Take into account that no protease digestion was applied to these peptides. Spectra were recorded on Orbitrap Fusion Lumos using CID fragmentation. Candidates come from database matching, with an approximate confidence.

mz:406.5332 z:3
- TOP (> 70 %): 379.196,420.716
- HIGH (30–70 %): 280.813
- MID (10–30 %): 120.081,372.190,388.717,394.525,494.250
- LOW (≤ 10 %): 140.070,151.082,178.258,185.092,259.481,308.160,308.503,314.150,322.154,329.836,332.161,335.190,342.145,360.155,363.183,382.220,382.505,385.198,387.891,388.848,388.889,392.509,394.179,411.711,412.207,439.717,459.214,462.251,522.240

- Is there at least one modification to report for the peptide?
  Yes, the following: oxidation on M8.

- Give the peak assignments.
  322.154  y2 +M(ox)R
459.214  y3 +H
308.160  y4++ +R
372.190  y5++ +Q
420.716  y6++ +P
280.813  y6+++
494.250  y7++ +F
329.836  y7+++
522.240  b8++
388.717  y6-CH4SO++
412.207  y6-NH3++
462.251  y7-CH4SO++
360.155  b3-H2O
439.717  b7-H2O++
385.198  precursor-CH4SO+++
382.220  PQR internal
120.081  imm. F

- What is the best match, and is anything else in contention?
  ETFPQRHM(ox)R
P(correct): 99%
Competing matches: none